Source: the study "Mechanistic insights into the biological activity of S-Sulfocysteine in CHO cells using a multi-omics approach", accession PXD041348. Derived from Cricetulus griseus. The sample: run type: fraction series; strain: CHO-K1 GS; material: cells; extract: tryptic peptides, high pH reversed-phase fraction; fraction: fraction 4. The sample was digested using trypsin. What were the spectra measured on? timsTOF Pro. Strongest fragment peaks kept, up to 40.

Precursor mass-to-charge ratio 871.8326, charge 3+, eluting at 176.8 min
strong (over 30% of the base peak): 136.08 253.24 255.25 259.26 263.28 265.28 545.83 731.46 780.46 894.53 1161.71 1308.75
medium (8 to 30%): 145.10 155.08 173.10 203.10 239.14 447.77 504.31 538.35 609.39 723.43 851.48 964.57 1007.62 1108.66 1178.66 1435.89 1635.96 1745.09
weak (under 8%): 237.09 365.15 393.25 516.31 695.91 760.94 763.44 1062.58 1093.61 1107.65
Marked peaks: y2 +SK[+304.2071] at 538.35, y3 +A at 609.39, y4 +N at 723.43, y5 +G at 780.46, y6 +A at 851.48, y7 +L at 964.57, y8 +E at 1093.61, b4 at 731.46, b5 +Y at 894.53, b6 +L at 1007.62, b7 +T at 1108.66, b9 +AE at 1308.75, y5-NH3 at 763.44, imm(Y) at 136.08
Leading candidate: [+304.2071]-AILEYLTAEVLELAGNASK[+304.2071] (99%)
Molecular formula: C106[13C]14H199N23[15N]4O36
Intensity explained: 40%
Backbone bonds with an ion: 12 of 18
Observed mass: 2612.476 Da